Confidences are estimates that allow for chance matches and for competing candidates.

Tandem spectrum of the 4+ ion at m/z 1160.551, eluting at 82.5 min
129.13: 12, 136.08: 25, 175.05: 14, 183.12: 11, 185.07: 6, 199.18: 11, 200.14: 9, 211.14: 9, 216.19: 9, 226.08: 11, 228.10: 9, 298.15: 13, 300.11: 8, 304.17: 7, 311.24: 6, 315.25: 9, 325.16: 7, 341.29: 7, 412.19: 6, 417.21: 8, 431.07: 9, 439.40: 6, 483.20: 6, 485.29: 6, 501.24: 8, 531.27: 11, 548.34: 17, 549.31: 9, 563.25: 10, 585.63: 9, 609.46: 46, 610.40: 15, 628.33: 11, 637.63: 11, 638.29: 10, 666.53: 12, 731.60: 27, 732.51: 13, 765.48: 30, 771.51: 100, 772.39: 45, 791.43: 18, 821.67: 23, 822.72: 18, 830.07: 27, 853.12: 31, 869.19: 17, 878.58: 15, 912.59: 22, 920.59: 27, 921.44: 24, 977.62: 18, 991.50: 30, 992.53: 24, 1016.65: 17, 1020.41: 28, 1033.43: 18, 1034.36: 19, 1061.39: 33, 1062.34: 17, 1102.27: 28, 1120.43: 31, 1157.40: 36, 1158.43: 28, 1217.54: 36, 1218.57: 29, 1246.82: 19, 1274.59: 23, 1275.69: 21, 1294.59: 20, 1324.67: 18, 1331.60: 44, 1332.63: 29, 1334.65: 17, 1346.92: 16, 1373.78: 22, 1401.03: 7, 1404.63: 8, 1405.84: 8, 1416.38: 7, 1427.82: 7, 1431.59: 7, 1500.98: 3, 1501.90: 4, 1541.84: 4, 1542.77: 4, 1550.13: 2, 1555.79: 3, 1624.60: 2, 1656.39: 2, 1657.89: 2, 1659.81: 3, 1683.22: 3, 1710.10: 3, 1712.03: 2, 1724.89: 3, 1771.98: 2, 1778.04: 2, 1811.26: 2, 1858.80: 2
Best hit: ENQEVVRSSEEQNLESLITFKEESQYPLGGPEAEDQMLER at M+1 0.75; ENQEVVRSSEEQNLESLITFKEESQ[Deamidated]YPLGGPEAEDQMLER 0.10
Source protein: Nestin (Nes, Q6P5H2)
Explained peaks for the first candidate:
- 136.08: imm(Y)
- 175.05: y1
- 216.19: a2
- 226.08: b2-H2O
- 304.17: y2
- 417.21: y3
- 483.20: b4-H2O
- 501.24: b4
- 531.27: y4-NH3
- 548.34: y4
- 609.46: y10(2+)
- 666.53: y12(2+)
- 765.48: b13(2+)
- 771.51: y14(2+)
- 791.43: y6
- 853.12: y15(2+)
- 991.50: y8
- 1033.43: b26(3+)
- 1120.43: y9
- 1217.54: y10
- 1218.57: y10+i
- 1274.59: y11
- 1275.69: y11+i
- 1331.60: y12
- 1332.63: y12+i
- 1541.84: y14
- 1542.77: y14+i
- 1858.80: b16

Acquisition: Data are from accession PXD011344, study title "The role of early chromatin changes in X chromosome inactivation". Source organism: Mus musculus. enzyme=trypsin. Acquisition details: instrument Orbitrap Fusion, fragmentation HCD. The fragment scans are low resolution (about ±0.5 m/z).